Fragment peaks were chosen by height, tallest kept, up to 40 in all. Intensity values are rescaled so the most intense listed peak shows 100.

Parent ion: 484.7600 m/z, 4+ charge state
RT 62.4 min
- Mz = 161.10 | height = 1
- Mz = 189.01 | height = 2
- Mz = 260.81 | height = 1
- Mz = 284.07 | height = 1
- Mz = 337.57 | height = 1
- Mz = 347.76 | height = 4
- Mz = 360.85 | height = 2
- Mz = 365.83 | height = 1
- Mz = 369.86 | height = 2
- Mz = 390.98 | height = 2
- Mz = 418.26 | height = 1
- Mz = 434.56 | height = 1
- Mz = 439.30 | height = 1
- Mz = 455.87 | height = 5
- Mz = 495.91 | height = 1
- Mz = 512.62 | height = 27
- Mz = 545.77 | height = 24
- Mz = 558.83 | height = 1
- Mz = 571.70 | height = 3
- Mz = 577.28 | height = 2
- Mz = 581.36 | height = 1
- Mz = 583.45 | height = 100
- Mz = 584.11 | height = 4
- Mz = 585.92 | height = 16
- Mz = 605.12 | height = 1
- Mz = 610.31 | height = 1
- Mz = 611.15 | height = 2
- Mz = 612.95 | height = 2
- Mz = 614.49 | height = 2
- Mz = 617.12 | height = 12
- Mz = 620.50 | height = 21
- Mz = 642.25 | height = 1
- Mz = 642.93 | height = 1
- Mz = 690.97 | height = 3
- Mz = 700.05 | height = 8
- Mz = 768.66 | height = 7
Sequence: STLVHS(+27.99)LFLTDLYKDR
ID confidence: 0.80
Other contenders: (+27.99)-STLVHSLFLTDLYKDR (confidence 0.05); something unlisted (confidence 0.15)
Measured neutral mass: 1935.011 Da
Ions assigned, taking the likeliest candidate:
y5++: 347.76
y7++: 455.87
y9++: 585.92
y11++: 700.05
y12++: 768.66
y13+++: 545.77
y14+++: 583.45
y15+++: 617.12
y11-H2O++: 690.97
y8++ or y12+++: 512.62

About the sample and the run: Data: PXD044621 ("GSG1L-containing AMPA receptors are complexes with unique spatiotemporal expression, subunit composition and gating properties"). organism=Rattus norvegicus. Sample conditions: material: brain membranes; extract: affinity purified protein complexes, in-gel tryptic digest. Proteolysis was carried out with trypsin. The mass spectrometer used for acquisition was LTQ Orbitrap Elite. Low-resolution MS/MS; allow 0.5 m/z on fragment masses.